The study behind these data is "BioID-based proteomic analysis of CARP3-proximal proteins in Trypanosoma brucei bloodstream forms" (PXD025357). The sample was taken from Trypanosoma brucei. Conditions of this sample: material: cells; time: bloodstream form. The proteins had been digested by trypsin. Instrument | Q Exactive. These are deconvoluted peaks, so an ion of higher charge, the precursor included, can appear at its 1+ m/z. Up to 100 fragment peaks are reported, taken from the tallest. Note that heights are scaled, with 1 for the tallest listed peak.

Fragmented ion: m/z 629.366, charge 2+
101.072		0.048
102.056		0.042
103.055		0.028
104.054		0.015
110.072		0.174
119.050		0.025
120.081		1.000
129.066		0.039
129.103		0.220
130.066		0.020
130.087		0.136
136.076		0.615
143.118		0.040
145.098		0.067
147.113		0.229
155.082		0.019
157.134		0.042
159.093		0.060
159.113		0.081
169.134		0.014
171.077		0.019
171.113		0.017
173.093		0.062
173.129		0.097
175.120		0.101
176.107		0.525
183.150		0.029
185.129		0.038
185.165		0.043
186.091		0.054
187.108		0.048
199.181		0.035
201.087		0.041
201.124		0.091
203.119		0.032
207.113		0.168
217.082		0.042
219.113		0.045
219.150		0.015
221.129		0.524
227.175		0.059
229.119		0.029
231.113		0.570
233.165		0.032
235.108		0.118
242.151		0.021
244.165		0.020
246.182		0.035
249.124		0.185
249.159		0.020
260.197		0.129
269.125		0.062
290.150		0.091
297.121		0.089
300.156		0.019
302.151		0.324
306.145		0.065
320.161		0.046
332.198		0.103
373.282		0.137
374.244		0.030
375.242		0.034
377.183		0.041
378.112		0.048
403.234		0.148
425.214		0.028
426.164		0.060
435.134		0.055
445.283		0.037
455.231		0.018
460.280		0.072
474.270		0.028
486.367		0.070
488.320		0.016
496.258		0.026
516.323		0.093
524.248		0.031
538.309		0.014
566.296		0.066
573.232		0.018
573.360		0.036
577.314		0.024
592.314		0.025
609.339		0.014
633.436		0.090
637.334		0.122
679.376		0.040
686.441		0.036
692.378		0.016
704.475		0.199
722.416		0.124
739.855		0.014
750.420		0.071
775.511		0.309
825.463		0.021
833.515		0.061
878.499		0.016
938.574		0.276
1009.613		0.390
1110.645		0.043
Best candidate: FTAYAAFLLLK (confident, 99%)
Molecular formula: C64H96N12O14
Matched intensity: 66%
Bonds covered: 9 of 10
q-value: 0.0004
Protein: DAGKc domain-containing protein (Tb07.27M11.420, Q57WS6)
Organism: Trypanosoma brucei
Residues the ladder does not order: F1-T2
Identified fragments:
120.081  imm(F)
136.076  imm(Y)
231.113  b2-H2O
221.129  a2
1009.613  y9
302.151  b3-H2O
775.511  y7
938.574  y8
147.113  y1
129.103  y1-H2O
704.475  y6
249.124  b2
207.113  int. AY-CO
403.234  int. AAFL
373.282  y3
130.087  y1-NH3
260.197  y2
235.108  int. AY
332.198  int. AFL
290.150  int. AAF
633.436  y5
486.367  y4
145.098  int. TA-CO
306.145  int. AYA
173.093  int. TA
227.175  int. LL
320.161  b3
219.113  int. AF
377.183  int. AYAA
445.283  int. AFLL
199.181  int. LL-CO
374.244  int. FLL
155.082  int. TA-H2O